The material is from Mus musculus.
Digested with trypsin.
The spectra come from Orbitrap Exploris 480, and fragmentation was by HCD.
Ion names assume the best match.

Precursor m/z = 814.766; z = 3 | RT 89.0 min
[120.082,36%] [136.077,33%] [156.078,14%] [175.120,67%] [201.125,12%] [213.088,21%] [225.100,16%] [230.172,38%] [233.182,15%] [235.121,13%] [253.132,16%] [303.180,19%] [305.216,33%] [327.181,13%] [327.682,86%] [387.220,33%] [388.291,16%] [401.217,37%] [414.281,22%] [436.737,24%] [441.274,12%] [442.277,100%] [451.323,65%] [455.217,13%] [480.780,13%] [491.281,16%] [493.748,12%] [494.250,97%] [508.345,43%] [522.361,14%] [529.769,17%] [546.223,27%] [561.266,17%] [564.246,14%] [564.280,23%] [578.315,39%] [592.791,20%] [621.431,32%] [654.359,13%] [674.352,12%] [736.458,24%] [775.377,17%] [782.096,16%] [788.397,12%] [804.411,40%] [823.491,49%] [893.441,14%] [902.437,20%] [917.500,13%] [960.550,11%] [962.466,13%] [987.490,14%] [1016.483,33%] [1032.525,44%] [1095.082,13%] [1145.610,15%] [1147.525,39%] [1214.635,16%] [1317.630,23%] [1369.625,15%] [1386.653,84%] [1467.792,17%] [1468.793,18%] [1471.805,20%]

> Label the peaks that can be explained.
451.32 is y(1) +K[TMTpro]; 508.35 is y(2) +G; 621.43 is y(3) +L; 736.46 is y(4) +D; 823.49 is y(5) +S; 960.55 is y(6) +H; 480.78 is y(6)²⁺; 491.28 is b(2) +[TMTpro]-GE; 578.32 is b(3) +S; 804.41 is b(5) +PE; 917.50 is b(6) +L; 1032.53 is b(7) +D; 1145.61 is b(8) +L; 1214.64 is b(9)-H2O; 902.44 is b(14)-H2O²⁺; 987.49 is b(16)-H2O²⁺; 455.22 is int PELD; 136.08 is Imm-Y; 305.22 is tag ion

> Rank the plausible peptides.
[TMTpro]-GESPELDLSYSHSDLGK[TMTpro]
Estimated confidence: 0.99

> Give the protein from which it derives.
Myelin-associated glycoprotein (Mag, P20917), residues 589 to 605.

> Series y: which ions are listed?
y1, y2, y3, y4, y5 and y6.